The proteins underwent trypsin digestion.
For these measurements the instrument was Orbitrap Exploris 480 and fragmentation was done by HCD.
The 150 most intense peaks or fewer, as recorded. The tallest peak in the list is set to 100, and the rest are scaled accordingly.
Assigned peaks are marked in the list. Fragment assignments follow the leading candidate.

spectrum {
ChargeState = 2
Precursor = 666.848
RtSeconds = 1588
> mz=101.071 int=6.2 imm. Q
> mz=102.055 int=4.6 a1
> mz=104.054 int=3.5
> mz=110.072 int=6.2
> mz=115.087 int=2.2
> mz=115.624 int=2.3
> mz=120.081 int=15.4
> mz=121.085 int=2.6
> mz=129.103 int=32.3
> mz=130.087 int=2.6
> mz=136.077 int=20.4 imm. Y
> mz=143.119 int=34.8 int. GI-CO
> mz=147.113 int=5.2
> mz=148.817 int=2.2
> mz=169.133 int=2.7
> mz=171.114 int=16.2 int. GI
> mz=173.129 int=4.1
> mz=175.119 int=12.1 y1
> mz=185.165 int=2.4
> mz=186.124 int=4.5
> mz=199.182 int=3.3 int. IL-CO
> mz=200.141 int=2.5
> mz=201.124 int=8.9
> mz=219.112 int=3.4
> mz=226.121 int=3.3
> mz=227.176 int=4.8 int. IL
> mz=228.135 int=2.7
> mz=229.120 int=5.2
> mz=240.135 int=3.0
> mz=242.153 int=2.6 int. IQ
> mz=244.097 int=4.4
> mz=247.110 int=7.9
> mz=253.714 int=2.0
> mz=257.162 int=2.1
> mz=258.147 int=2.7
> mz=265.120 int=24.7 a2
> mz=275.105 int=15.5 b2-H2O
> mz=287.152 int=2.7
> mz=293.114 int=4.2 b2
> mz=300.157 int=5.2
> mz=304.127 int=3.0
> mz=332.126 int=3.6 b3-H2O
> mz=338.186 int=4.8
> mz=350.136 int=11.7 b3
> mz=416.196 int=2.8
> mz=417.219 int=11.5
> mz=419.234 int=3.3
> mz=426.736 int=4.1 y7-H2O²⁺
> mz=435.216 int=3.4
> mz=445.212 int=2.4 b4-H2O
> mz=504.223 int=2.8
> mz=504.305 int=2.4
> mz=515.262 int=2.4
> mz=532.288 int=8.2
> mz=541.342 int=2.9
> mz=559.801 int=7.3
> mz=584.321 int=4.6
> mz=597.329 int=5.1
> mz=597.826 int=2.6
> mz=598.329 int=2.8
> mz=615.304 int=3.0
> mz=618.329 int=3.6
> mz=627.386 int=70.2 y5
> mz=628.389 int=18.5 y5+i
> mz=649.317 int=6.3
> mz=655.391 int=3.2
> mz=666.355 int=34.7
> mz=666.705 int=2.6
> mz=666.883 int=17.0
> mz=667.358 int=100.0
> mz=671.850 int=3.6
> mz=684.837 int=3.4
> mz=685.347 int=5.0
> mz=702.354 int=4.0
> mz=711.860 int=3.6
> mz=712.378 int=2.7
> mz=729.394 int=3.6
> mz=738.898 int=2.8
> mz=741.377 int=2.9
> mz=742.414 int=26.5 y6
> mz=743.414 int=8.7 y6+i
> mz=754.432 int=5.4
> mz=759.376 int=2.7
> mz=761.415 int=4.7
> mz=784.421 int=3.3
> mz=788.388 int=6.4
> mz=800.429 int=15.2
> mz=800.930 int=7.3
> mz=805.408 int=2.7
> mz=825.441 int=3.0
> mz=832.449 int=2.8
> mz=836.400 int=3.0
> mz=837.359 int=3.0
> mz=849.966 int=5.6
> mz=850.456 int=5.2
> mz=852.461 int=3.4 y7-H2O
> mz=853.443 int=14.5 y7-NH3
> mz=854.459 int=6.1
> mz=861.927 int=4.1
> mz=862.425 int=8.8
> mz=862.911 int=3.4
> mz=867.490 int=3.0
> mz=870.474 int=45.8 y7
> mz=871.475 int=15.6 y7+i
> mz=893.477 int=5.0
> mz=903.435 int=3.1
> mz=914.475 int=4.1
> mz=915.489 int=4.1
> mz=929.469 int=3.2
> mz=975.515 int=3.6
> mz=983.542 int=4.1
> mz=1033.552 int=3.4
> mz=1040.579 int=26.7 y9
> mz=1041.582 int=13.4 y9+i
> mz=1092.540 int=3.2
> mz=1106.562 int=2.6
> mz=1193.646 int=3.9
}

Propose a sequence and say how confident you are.
#1 EYGIQDPILER	firm

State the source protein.
Chromate resistance exported protein (DEACI_0945, A0A8S0XDD4), residues 70 to 80.

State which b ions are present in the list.
b2 and b3.

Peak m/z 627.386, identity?
The annotation at m/z 627.386 is y5, which stands for the last 5 residues (PILER), charge 1+.